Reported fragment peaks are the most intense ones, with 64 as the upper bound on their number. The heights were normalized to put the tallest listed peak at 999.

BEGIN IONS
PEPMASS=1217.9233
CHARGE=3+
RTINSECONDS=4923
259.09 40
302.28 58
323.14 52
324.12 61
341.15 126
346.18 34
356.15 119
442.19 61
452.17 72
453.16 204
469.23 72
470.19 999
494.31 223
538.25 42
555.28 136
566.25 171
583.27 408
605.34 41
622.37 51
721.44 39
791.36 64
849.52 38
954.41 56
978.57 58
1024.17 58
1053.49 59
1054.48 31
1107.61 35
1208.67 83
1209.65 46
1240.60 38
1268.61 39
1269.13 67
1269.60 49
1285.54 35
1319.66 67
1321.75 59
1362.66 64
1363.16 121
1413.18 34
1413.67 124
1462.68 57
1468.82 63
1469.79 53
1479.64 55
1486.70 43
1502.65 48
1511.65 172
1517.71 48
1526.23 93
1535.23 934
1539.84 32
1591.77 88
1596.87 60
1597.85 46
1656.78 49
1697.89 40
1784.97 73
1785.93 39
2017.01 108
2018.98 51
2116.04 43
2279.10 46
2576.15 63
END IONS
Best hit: NPEEIPFTSTGAEYVCESTGAFLTEEKVQPHLK
Match confidence: 99%
Modifications: none
Calculated monoisotopic mass: 3650.7450 Da
Precursor mass error: +0.8 ppm
Intensity explained: 77%
Source protein: Glyceraldehyde-3-phosphate dehydrogenase (GAP, D7FSU9)
Location: 122-154
Organism: Ectocarpus siliculosus
Neutral mass: 3650.748 Da
Peak labels: 470.19 [b4], 1535.23 [y28 2+], 583.27 [b5], 494.31 [y4], 453.16 [b4-NH3], 566.25 [b5-NH3], 555.28 [a5], 341.15 [b3], 1363.16 [y25 2+ isotope], 356.15 [PEE internal], 2017.01 [y18], 1526.23 [y28-H2O 2+], 1591.77 [y29 2+], 1208.67 [y10], 1784.97 [y16], 452.17 [b4-H2O], 469.23 [PEEI internal], 1362.66 [y25 2+], 1468.82 [y12], 442.19 [a4], 324.12 [b3-NH3], 1596.87 [y14], 1321.75 [y11], 978.57 [y8], 323.14 [b3-H2O], 622.37 [y5], 2279.10 [y20], 2116.04 [y19], 1486.70 [y27 2+], 605.34 [y5-NH3], 1697.89 [y15], 259.09 [EE internal], 1268.61 [y23 2+], 721.44 [y6], 849.52 [y7], 1107.61 [y9], 346.18 [PFT internal], 1413.18 [y26 2+], 1539.84 [y13]

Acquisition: The sample analysed here came from Ectocarpus siliculosus. Experimental condition: strain: Ec32; material: histones from isolated nuclei; extract: acid-extracted histones, SDS-PAGE gel band, protease digest. Enzymatic digestion was performed using trypsin. Peptides were fragmented with HCD and the spectra were recorded on Q Exactive HF-X.